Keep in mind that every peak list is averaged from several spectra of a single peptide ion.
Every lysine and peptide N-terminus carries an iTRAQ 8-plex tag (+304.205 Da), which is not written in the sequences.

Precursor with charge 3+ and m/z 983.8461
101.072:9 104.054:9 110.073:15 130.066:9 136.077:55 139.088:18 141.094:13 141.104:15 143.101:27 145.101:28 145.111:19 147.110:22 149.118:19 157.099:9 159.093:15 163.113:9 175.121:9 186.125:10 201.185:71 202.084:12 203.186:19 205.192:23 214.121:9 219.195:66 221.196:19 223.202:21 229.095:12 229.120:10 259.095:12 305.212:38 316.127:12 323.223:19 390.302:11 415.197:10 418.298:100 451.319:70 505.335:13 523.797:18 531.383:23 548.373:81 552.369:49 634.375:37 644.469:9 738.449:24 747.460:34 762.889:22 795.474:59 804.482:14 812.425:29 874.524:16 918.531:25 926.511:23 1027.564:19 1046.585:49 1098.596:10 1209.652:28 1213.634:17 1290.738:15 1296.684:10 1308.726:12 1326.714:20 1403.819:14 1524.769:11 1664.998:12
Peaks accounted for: imm Q at 101.072; imm M at 104.054; imm Y at 136.077; imm W at 159.093; internal NV-CO at 186.125; internal SN at 202.084; internal NV at 214.121; internal NN at 229.095; internal LD at 229.120; whole tag at 305.212; internal SNN at 316.127; a1 at 390.302; internal SNNV at 415.197; b1 at 418.298; y1 at 451.319; b2 at 505.335; y2 at 552.369; b3 at 634.375; y3 at 738.449; b4 at 747.460; y4 at 795.474; b5 at 804.482; b6 at 918.531; y5 at 926.511; y6 at 1027.564; b7 at 1046.585; y7 at 1098.596; b8 at 1209.652; y8 at 1213.634; b9 at 1296.684; y9 at 1326.714; b11 at 1524.769
Suggested sequence: LSELGNQYSNNVLDATMGWTK - 99%
Molecular formula: C115[13C]14H205N33[15N]2O41S
Monoisotopic mass: 2948.5163 Da
Backbone bonds with an ion: 19 of 20

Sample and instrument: Sampled organism(s): Escherichia coli. The spectra were recorded with HCD fragmentation.